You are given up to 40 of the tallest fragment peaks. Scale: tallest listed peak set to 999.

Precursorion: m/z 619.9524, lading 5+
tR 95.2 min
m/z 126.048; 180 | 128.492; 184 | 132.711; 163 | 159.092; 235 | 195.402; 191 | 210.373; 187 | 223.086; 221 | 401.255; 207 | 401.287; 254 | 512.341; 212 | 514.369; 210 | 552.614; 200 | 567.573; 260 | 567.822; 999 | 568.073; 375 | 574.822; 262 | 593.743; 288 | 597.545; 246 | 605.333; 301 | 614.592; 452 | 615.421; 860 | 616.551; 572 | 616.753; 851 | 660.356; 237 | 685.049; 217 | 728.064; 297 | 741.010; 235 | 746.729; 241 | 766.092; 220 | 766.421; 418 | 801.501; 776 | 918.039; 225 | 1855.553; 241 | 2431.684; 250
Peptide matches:
1. DRAEILRVEKATRGQSKNELWTLLRL | 60%
2. another sequence or form | 40%
Precursor neutral mass: 3094.726 Da
Peak labels: 159.092: immonium W; 401.255: y_6^2; 401.287: y_3; 514.369: y_4; 615.421: y_5; 616.551: prec-NH3^5; 616.753: prec-NH3^5 isotope; 685.049: b_18^3; 728.064: b_19^3; 801.501: y_6

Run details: The digest was prepared with Asp-N. The peptide ions were fragmented by HCD; the mass spectrometer was Orbitrap Exploris 480.